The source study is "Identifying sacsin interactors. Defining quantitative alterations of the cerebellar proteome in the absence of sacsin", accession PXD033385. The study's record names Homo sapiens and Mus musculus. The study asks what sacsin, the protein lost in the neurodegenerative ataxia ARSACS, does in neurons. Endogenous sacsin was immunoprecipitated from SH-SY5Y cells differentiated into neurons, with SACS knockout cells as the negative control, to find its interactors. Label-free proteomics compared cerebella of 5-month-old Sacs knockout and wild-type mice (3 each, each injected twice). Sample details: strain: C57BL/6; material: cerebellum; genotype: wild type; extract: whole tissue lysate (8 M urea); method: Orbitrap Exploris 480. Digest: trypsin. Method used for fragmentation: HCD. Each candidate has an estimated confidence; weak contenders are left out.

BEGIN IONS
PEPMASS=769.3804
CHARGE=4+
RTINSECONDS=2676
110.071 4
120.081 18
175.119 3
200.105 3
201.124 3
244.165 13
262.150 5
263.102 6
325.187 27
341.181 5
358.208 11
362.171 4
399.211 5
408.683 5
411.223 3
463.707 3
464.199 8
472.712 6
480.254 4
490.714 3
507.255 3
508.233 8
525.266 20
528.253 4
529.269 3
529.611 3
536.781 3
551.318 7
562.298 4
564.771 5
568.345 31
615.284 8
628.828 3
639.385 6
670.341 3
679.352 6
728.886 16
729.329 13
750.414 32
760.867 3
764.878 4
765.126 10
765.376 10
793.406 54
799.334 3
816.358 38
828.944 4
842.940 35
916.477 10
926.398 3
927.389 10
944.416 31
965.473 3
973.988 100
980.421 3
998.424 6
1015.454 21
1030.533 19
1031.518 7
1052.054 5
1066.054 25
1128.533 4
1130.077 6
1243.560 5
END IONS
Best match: RFQELQRNPSTVEVFDLAQSNSEHSR 99%
Molecular formula: C130H204N42O45 | Error: -1.3 ppm
Marked peaks: 973.988 b16^2, 793.406 b13^2, 816.358 y7, 842.940 b14^2, 944.416 y8, 1066.054 b18^2, 1015.454 y9, 1030.533 b17^2, 120.081 Imm-F, 728.886 b12^2, 729.329 y6, 765.376 p-NH3^4 iso1, 916.477 b15^2, 927.389 y8-NH3, 765.126 p-NH3^4, 508.233 y9^2, 615.284 y5, 464.199 y8-NH3^2, 679.352 b11^2, 263.102 FD internal, 1130.077 b19^2, 998.424 y9-NH3, 472.712 y8^2, 1243.560 y11, 262.150 y2, 408.683 y7^2, 399.211 y3, 564.771 y10^2, 764.878 p-H2O^4, 1128.533 y10, 362.171 VFD internal, 562.298 b14^3, 528.253 y4, 110.071 Imm-H, 200.105 y3^2, 670.341 b11-H2O^2, 463.707 y8-H2O^2, 965.473 b16-NH3^2, 926.398 y8-H2O, 529.269 b13^3, 799.334 y7-NH3, 175.119 y1, 628.828 b10^2, 536.781 b8^2, 201.124 TV internal